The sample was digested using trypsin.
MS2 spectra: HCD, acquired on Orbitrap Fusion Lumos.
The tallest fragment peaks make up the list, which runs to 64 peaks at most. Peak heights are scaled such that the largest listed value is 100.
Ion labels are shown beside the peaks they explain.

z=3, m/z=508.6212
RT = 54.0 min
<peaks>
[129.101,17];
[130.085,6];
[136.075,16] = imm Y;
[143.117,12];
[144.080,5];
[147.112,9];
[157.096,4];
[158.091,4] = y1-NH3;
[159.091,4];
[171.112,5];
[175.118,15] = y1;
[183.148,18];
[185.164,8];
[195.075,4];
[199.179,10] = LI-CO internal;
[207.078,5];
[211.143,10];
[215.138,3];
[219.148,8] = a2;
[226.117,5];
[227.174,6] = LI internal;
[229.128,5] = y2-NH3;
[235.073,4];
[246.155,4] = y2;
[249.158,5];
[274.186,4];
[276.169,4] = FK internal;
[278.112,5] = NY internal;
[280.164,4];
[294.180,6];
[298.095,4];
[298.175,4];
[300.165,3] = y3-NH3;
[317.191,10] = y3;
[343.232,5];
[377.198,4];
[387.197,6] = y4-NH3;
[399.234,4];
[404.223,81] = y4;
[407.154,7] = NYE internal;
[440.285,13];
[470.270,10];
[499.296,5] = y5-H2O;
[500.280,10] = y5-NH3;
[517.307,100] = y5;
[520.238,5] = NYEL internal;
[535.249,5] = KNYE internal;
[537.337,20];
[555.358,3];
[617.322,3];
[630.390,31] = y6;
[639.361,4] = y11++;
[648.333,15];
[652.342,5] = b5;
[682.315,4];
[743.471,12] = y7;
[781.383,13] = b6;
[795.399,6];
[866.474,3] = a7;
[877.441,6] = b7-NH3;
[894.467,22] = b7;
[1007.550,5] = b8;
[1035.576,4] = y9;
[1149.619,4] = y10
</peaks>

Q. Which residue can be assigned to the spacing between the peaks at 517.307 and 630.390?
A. The interval measures 113.083 and matches leucine or isoleucine (L/I), residue mass 113.084.

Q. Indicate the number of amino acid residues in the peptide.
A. It contains 13 residues.

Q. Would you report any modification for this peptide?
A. No, none to report.

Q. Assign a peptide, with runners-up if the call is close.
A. VFKNYELIISAAR, probability 99%

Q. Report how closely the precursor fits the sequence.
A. The expected m/z is 508.6242, making the error -5.9 ppm.

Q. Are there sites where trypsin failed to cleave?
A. The peptide has 1, after K3.